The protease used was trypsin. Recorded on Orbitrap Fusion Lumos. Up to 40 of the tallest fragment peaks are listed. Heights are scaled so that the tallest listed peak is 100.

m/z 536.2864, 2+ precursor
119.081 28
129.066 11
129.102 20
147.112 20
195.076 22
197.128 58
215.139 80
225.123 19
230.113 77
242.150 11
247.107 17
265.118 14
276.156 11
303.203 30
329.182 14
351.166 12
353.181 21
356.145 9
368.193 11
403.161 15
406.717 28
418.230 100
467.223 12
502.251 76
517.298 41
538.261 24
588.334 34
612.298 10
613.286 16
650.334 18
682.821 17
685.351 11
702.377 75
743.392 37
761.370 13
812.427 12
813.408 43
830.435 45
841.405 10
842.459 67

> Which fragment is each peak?
y1 = 147.112 | y2 = 276.156 | y4 = 502.251 | y6 = 743.392 | y7 = 842.459 | b2 = 230.113 | b3 = 329.182 | y1-H2O = 129.102 | y5-H2O = 612.298 | y5-NH3 = 613.286 | int(PEE) = 356.145

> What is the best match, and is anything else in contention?
TQVLQPEEK
Certainty: 99%